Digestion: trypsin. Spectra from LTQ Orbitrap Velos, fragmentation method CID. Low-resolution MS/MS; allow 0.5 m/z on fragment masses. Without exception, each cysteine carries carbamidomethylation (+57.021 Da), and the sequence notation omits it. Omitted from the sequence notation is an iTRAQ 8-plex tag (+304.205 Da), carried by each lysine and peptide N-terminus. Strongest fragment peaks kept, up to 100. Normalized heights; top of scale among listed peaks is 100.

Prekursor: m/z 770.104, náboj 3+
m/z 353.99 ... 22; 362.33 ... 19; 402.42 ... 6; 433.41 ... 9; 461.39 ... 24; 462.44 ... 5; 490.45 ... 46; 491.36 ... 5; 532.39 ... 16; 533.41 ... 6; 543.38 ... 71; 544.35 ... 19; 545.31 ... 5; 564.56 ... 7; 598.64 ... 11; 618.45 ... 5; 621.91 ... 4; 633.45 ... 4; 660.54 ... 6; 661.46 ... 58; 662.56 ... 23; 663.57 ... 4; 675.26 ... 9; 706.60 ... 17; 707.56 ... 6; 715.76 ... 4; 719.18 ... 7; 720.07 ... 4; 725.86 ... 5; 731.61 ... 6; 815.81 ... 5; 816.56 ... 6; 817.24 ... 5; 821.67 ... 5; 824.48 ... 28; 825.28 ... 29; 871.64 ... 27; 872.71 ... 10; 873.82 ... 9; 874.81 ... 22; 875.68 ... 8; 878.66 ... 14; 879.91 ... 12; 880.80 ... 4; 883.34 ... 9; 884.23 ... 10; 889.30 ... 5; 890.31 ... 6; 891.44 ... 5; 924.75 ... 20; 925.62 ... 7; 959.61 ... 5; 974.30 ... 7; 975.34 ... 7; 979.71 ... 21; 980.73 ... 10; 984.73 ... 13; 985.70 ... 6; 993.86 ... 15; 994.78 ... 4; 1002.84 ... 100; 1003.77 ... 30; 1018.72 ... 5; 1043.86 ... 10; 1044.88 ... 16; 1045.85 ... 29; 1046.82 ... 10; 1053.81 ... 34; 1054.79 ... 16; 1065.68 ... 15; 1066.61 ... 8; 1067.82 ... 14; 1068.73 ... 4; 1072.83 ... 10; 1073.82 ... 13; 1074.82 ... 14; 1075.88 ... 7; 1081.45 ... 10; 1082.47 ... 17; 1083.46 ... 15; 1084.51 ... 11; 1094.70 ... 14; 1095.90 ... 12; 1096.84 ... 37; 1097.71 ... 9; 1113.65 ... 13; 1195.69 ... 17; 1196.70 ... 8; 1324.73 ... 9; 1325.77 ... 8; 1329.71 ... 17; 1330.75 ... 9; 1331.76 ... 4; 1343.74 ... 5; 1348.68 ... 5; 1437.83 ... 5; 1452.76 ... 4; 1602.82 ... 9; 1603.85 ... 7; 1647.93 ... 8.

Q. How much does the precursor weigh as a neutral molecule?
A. The expression (m/z − 1.00728) × 3 evaluates to 2307.290 Da.

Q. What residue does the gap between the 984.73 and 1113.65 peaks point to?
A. The spacing comes out at 128.92. That corresponds to glutamate (E), residue mass 129.04.

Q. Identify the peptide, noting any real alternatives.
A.
* GVAEPLLETDTGDKVR [99%]

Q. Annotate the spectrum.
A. 353.99 [y3++]; 362.33 [b1]; 433.41 [a2]; 461.39 [b2]; 462.44 [b2 isotope]; 490.45 [y6++]; 532.39 [b3]; 533.41 [b3 isotope]; 598.64 [y8++]; 633.45 [a4]; 661.46 [b4]; 662.56 [b4 isotope]; 706.60 [y3]; 707.56 [y3 isotope]; 821.67 [y4]; 824.48 [y12++]; 871.64 [b6]; 872.71 [b6 isotope]; 878.66 [y5]; 889.30 [y13++]; 924.75 [y14++]; 974.30 [y15++]; 979.71 [y6]; 980.73 [y6 isotope]; 984.73 [b7]; 985.70 [b7 isotope]; 1067.82 [b15++]; 1094.70 [y7]; 1113.65 [b8]; 1195.69 [y8]; 1196.70 [y8 isotope]; 1324.73 [y9]; 1325.77 [y9 isotope]; 1329.71 [b10]; 1330.75 [b10 isotope]; 1437.83 [y10]; 1602.82 [b13]; 1603.85 [b13 isotope]; 1647.93 [y12]

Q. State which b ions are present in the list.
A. b1, b2, b3, b4, b6, b7, b8, b10, b13 and b15.